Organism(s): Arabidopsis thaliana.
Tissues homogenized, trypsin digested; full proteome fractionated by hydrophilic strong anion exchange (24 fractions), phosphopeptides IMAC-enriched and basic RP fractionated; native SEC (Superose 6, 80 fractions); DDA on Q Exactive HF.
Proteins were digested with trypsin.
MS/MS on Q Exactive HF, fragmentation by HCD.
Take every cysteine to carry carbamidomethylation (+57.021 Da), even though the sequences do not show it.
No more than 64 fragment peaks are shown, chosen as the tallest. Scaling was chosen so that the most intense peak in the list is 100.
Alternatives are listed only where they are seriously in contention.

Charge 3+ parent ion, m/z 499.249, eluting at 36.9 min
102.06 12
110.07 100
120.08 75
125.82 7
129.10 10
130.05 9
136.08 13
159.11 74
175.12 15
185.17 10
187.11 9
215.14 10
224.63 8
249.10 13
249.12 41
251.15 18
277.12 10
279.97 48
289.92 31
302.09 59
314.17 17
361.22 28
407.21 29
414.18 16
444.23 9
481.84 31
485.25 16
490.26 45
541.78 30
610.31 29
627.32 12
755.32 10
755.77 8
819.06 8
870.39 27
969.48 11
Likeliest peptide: FEHLVNEHEVSR, 99%
Chemical formula: C65H98N20O21
Calculated monoisotopic mass: 1494.7215 Da
Explained intensity: 65%
Bond coverage: 7 of 11
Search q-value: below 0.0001
Annotation:
m/z 102.06: immonium E
m/z 110.07: immonium H
m/z 120.08: immonium F
m/z 159.11: internal VS-CO
m/z 175.12: y1
m/z 187.11: internal VS
m/z 249.12: a2
m/z 251.15: internal HL
m/z 277.12: b2
m/z 314.17: y5++
m/z 361.22: y3
m/z 407.21: y10+++
m/z 414.18: b3
m/z 485.25: y8++
m/z 490.26: y4
m/z 541.78: y9++
m/z 610.31: y10++
m/z 627.32: y5
m/z 969.48: y8